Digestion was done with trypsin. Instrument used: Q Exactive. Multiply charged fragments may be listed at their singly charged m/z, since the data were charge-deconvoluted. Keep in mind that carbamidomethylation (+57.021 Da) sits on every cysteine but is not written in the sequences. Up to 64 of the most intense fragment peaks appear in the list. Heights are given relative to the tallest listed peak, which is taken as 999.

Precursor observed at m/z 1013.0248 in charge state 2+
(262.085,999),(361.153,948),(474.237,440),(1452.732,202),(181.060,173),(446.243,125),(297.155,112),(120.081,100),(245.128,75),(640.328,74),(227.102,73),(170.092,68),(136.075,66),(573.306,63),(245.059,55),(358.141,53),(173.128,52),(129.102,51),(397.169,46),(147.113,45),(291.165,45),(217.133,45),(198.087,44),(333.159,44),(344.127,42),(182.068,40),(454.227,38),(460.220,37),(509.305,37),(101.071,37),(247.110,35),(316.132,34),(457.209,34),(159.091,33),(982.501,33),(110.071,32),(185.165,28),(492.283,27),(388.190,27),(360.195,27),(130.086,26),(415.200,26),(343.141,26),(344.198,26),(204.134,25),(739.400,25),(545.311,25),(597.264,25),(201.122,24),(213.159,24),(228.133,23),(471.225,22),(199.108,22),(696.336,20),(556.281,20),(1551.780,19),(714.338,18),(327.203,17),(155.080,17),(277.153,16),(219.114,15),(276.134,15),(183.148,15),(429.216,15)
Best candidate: NM[+15.9949]VIVPEM[+15.9949]IGSVIGVYSGK
P(correct): 90%
Could also be: none close
Precursor mass error: +1.4 ppm
Bonds covered: 8 of 18
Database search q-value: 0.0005
Protein match: Ribosomal 40S subunit protein S15 (DASC09_034360, A0AAV5QNA9)
Protein positions: 81-99
Order taken from the database: N1-M2, P6-V15
Peaks accounted for: 129.102 = y1-H2O, 130.086 = y1-NH3, 136.075 = Imm-Y, 147.113 = y1, 185.165 = VI-CO internal, 198.087 = b2-CH4SO, 199.108 = PE-CO internal, 204.134 = y2, 213.159 = VI internal, 219.114 = M[+15.9949]V-CO internal, 227.102 = PE internal, 245.059 = b2-NH3, 247.110 = M[+15.9949]V internal, 262.085 = b2, 291.165 = y3, 297.155 = b3-CH4SO, 333.159 = a3, 343.141 = b3-H2O, 344.127 = b3-NH3, 360.195 = M[+15.9949]VI internal, 361.153 = b3, 446.243 = a4, 454.227 = y4, 457.209 = b4-NH3, 474.237 = b4, 509.305 = b5-CH4SO, 545.311 = a5, 556.281 = b5-NH3, 573.306 = b5, 1452.732 = y14